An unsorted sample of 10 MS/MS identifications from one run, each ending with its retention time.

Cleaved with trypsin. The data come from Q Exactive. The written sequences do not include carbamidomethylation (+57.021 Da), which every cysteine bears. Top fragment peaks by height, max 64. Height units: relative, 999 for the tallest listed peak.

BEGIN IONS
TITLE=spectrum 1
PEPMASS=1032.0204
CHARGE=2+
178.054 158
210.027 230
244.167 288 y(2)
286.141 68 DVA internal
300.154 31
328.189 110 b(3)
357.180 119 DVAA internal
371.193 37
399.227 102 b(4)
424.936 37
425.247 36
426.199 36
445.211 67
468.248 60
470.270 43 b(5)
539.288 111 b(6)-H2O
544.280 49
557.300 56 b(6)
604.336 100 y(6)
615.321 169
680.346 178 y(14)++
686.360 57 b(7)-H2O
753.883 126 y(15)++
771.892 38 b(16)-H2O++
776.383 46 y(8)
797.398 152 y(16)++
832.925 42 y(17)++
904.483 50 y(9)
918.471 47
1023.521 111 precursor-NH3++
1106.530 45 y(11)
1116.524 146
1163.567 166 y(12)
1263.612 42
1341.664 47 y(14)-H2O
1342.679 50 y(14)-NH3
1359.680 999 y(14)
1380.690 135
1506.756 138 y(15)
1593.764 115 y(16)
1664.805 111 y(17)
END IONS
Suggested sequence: IDVAASFPVGSDKGDTTASPK
Probability: 0.99
RT: 79.5 min

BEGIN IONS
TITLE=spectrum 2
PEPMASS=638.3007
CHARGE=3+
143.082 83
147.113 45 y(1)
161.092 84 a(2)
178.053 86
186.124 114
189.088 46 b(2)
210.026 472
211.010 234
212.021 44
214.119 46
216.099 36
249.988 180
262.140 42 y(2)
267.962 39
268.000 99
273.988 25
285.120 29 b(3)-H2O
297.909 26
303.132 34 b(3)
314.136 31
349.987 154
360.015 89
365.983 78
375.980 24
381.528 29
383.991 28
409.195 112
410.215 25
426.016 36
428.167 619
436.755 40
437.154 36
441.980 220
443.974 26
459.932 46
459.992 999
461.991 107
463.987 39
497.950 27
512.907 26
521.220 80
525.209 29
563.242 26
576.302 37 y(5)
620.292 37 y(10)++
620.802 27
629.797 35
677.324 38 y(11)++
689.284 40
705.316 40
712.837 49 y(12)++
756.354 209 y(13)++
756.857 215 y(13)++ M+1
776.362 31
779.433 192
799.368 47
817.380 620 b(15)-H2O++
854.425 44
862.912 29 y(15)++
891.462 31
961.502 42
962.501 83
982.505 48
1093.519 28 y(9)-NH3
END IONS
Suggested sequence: STNVSANEQDYKTNVDK
Probability: 0.99
RT: 45.3 min

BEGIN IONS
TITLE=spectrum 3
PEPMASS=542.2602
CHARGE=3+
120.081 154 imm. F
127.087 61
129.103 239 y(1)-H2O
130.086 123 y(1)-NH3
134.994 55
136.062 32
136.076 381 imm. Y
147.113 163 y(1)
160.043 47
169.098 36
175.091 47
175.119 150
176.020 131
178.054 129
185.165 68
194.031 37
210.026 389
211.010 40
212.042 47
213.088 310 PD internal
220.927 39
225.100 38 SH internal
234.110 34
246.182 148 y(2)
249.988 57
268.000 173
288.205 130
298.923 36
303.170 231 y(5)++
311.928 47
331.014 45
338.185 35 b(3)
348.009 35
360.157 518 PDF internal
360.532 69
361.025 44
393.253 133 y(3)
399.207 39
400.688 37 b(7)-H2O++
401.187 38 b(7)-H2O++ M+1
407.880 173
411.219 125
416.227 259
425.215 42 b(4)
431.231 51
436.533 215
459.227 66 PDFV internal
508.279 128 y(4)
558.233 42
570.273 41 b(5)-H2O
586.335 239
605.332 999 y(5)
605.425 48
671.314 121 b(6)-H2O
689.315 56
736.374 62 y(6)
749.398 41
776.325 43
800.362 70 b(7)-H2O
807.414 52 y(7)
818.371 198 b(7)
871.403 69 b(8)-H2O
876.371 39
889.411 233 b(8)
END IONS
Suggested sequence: LSHSYTEAMPDFVK
Probability: 0.99
RT: 90.7 min

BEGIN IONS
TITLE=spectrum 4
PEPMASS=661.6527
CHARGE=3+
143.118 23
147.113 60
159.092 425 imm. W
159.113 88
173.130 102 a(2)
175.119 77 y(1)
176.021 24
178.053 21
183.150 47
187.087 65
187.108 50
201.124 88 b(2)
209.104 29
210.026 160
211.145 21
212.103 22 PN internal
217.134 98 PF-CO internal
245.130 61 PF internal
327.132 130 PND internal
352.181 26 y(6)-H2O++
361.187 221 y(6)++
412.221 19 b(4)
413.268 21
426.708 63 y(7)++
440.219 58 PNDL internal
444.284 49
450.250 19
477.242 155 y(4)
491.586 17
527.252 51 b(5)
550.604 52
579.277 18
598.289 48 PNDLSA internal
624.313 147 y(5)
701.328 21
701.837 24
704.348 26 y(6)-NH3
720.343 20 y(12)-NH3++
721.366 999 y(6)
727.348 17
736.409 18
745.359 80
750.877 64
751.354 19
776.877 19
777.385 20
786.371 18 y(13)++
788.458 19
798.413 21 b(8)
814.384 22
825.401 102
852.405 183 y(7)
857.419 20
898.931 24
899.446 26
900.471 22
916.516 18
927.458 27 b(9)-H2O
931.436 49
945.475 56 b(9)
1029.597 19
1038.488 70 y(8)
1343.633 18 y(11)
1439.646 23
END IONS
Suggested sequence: VTPNDLSAFWMPFTSNR
Probability: 0.99
RT: 124.9 min

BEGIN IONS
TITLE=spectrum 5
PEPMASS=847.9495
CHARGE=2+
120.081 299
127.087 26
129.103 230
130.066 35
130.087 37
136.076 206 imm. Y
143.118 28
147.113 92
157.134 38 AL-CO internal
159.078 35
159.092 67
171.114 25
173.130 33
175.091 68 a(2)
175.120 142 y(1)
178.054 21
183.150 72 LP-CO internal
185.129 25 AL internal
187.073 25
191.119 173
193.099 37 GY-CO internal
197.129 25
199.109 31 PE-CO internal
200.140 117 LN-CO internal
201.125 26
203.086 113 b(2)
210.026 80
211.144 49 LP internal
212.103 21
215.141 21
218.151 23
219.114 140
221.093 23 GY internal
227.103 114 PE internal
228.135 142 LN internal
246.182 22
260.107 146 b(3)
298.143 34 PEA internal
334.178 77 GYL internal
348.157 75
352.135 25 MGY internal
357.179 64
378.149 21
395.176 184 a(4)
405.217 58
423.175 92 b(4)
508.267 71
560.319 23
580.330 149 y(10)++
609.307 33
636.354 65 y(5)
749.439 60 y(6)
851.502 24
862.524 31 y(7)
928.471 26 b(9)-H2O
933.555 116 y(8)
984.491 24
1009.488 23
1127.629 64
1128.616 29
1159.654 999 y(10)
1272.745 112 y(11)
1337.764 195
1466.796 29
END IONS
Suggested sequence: AMGYLPEALLNYLAR
Probability: 0.99
RT: 126.2 min

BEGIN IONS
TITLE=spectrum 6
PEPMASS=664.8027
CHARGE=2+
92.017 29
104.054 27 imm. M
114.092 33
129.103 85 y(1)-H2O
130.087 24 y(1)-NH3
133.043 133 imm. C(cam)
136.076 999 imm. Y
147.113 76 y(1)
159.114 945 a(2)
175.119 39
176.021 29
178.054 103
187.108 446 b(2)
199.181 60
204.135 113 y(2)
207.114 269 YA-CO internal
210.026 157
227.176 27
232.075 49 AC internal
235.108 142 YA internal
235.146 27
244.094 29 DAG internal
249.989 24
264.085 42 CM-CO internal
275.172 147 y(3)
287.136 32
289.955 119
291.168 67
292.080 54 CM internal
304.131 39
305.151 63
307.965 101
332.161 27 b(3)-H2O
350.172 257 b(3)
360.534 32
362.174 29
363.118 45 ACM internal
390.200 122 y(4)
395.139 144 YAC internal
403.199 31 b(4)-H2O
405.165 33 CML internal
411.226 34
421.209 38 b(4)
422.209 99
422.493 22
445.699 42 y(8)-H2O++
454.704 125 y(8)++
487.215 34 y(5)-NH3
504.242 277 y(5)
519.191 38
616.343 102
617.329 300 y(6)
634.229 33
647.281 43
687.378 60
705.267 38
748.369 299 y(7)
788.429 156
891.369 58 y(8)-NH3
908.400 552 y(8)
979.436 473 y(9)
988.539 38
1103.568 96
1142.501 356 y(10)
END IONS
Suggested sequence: SVYACMLNDAGK
Probability: 0.99
RT: 75.0 min

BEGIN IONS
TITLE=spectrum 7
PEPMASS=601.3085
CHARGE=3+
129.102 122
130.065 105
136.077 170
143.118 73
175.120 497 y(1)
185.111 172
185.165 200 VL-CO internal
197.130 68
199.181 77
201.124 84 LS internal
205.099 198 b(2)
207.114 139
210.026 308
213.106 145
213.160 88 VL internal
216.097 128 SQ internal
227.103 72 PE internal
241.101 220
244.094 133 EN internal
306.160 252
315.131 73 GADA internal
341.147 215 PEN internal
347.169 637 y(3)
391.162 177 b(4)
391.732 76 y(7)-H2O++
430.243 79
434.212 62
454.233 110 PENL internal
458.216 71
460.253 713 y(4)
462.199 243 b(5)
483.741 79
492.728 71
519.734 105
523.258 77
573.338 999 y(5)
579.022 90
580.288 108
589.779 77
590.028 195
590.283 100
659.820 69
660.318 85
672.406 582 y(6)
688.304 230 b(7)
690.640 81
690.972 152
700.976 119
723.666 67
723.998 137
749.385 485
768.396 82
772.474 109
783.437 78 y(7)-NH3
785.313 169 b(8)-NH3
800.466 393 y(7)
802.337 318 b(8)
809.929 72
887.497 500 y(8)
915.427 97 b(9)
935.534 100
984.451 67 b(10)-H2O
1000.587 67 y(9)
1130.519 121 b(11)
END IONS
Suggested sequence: FGADAPENLSQVLIGDR
Probability: 0.99
RT: 114.3 min

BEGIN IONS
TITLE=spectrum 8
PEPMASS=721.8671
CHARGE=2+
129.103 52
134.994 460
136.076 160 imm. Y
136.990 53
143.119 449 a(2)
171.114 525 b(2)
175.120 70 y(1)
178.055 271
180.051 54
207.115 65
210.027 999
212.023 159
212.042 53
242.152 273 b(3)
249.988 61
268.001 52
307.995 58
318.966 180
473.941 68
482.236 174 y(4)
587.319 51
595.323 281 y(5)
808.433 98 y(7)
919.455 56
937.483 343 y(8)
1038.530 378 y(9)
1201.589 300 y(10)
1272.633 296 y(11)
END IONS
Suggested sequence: AVAYTENVLSYGR
Probability: 0.99
RT: 81.3 min

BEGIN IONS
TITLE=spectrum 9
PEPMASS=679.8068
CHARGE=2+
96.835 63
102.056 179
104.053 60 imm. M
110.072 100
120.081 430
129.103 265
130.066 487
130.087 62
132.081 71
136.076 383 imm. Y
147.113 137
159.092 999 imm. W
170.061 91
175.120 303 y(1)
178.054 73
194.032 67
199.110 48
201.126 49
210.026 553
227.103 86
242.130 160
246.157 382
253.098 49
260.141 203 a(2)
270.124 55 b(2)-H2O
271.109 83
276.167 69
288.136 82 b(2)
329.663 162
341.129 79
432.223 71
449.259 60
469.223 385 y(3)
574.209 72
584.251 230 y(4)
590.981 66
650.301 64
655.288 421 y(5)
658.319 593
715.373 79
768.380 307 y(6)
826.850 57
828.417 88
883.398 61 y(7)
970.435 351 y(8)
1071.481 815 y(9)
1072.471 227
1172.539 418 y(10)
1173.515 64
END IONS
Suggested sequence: WTTSDLADYMR
Probability: 0.99
RT: 107.8 min

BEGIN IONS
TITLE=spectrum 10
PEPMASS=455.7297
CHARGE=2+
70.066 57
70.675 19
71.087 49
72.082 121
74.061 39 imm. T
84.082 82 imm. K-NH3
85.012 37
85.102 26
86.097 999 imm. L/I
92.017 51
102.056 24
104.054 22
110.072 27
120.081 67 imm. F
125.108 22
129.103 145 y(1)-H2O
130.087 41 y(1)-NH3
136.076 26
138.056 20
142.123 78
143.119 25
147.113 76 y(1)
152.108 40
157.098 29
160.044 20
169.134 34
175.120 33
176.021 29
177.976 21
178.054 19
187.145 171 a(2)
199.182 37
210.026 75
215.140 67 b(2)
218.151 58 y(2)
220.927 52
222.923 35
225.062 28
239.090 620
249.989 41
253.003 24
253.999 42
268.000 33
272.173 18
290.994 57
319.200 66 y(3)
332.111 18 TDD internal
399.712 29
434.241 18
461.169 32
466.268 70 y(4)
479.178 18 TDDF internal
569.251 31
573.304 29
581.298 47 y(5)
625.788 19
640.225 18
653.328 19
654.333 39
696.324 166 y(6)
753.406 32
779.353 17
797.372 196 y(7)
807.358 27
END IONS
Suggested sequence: LTDDFTAK
Probability: 0.99
RT: 48.4 min